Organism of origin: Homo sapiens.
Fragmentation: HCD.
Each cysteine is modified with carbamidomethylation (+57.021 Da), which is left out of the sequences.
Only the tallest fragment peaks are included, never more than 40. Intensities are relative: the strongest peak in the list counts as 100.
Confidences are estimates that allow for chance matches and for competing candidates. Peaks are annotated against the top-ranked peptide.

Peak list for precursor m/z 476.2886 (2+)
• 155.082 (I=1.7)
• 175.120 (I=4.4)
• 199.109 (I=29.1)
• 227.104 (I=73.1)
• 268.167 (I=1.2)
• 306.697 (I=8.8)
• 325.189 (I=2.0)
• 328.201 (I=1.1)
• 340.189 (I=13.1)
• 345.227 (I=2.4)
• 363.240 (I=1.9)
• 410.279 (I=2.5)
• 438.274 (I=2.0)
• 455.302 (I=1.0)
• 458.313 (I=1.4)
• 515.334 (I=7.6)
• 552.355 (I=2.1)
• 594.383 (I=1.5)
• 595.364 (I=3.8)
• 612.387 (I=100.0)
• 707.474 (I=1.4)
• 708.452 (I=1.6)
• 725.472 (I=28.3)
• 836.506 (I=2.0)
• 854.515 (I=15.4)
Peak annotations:
155.082  int PG
175.120  y1
199.109  a2
227.104  b2
268.167  int LPG
306.697  y6(2+)
325.189  int PGLG
328.201  y3-NH3
340.189  b3
345.227  y3
363.240  y7(2+)
438.274  int PGLGL
458.313  y4
515.334  y5
595.364  y6-NH3
612.387  y6
708.452  y7-NH3
725.472  y7
836.506  y8-H2O
854.515  y8
Peptide call: PELPGLGLR
Match confidence: secure, 99%
Other contenders: nothing close
Molecular formula: C43H74N12O12 | Precursor mass error: +8.1 ppm | Bond coverage: 7 of 8 | Organism: Homo sapiens | Neutral mass: 950.563 Da | Order taken from the database: G7-L8